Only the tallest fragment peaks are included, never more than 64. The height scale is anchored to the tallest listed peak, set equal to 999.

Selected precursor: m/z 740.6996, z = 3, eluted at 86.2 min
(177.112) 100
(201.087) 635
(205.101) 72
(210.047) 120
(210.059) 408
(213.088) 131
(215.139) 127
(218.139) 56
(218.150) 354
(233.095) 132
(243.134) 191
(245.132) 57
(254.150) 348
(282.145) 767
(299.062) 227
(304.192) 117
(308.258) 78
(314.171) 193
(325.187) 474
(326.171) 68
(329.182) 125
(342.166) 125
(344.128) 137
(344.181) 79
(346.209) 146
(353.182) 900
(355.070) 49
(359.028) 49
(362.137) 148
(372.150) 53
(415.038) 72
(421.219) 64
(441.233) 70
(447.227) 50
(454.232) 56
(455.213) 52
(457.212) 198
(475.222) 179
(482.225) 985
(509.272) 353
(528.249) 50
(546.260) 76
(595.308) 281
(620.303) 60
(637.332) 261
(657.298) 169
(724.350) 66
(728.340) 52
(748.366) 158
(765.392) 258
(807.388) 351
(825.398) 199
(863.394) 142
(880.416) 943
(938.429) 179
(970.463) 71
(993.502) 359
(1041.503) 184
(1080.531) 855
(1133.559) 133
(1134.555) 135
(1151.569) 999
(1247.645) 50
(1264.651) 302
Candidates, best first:
1. [Gln->pyro-Glu]-QGLAEIETMIASLDQQYQAK (0.99)
Modified residues: cyclisation to pyroglutamate on the N-terminus
Chemical formula: C96H154N24O34S
Theoretical neutral mass: 2219.0780 Da
Error: -0.5 ppm
Intensity explained: 82%
Backbone bonds with an ion: 16 of 19
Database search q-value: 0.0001
Protein: Slr1301 protein (slr1301, P72839)
Protein's organism: Synechocystis sp.
Neutral mass: 2219.077 Da
Assigned peaks:
201.087 → internal AE
205.101 → internal TM-CO
215.139 → internal EI-CO
218.150 → y2
233.095 → internal TM
243.134 → internal EI
245.132 → internal MI
254.150 → a3
282.145 → b3
314.171 → internal LAE
325.187 → a4
326.171 → internal IET-H2O
329.182 → y3-NH3
344.128 → internal ETM-H2O
344.181 → internal IET
346.209 → y3
353.182 → b4
362.137 → internal ETM
372.150 → internal DQQ
454.232 → a5
475.222 → internal IETM
482.225 → b5
509.272 → y4
595.308 → b6
620.303 → y5-NH3
637.332 → y5
724.350 → b7
748.366 → y6-NH3
765.392 → y6
807.388 → b8-H2O
825.398 → b8
863.394 → y7-NH3
880.416 → y7
938.429 → b9-H2O
993.502 → y8
1080.531 → y9
1133.559 → y10-H2O
1134.555 → y10-H2O isotope
1151.569 → y10
1264.651 → y11

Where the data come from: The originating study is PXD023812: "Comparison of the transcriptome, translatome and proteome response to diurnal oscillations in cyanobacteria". The sample under study is from Synechocystis sp. PCC 6803 substr. GT-I. Experimental condition: strain: PCC 6803 substrain GT-I; material: cells; medium: BG-11; setting: turbidostat photobioreactor, artificial day-night light regime, 7% CO2. Digestion of the proteins employed trypsin. The peptide ions were fragmented by HCD; the mass spectrometer was Q Exactive HF.